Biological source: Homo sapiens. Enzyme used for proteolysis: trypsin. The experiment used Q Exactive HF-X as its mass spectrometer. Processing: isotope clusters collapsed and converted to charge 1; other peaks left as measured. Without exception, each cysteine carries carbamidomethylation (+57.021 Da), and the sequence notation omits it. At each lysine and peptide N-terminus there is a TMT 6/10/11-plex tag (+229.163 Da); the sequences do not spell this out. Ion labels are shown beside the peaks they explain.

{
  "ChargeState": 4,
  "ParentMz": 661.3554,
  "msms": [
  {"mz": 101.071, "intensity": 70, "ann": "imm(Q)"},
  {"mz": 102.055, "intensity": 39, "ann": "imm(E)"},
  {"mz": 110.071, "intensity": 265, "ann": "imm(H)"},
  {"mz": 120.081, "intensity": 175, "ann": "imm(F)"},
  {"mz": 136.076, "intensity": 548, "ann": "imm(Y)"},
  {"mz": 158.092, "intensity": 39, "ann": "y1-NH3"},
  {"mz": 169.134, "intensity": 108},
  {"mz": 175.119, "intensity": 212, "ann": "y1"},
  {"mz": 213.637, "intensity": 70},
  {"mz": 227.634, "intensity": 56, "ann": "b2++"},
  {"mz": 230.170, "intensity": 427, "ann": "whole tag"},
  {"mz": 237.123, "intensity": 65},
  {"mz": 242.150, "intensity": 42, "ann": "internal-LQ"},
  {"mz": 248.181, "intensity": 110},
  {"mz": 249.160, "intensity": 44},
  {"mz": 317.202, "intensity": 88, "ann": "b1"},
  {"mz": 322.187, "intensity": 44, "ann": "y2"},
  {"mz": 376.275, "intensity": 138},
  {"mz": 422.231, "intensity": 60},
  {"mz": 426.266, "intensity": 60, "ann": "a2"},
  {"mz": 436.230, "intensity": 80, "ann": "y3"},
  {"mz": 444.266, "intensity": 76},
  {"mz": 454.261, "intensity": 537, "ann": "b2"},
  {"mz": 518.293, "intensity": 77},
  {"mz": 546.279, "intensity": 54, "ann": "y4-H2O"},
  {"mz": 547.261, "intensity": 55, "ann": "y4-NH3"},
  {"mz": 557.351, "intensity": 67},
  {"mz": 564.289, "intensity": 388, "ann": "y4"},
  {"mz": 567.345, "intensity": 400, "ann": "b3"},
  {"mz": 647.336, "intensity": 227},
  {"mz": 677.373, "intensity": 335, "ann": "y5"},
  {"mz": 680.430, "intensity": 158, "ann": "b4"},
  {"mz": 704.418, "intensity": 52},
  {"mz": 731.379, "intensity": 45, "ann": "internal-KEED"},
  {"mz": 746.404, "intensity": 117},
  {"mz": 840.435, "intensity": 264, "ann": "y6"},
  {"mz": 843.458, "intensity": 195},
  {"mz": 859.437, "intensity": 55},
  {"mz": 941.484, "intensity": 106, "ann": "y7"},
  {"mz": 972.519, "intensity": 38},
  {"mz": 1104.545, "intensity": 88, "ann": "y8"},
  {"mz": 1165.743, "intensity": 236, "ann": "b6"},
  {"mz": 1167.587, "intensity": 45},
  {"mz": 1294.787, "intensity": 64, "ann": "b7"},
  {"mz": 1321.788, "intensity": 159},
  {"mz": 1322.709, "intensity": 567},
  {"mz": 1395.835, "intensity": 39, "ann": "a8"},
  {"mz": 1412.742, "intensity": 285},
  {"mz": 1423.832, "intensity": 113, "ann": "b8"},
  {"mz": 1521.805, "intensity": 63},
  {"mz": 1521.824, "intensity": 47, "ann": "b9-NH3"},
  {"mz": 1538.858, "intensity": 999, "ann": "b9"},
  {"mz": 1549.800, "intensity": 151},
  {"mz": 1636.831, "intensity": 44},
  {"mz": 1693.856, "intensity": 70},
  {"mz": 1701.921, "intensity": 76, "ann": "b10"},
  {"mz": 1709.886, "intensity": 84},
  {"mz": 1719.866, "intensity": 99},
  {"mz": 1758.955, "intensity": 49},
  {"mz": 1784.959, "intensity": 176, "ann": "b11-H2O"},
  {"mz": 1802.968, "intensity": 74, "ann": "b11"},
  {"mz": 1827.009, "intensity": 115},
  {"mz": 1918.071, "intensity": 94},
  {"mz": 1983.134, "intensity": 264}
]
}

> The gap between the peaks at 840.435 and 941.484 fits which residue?
The peaks are 101.049 apart, matching threonine (T) with residue mass 101.048.

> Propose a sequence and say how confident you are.
SHLLQKEEDYTYIQNFR
Assignment confidence: almost certain

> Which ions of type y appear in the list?
y1, y2, y3, y4, y5, y6, y7 and y8.

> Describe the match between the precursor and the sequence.
Since the calculated m/z is 661.3549, the error works out to +0.7 ppm.

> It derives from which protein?
Type II inositol 1,4,5-trisphosphate 5-phosphatase (INPP5B, P32019), residues 330 to 346.

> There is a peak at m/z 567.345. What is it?
The signal at m/z 567.345 corresponds to b3, namely the first 3 residues (SHL), charge 1+.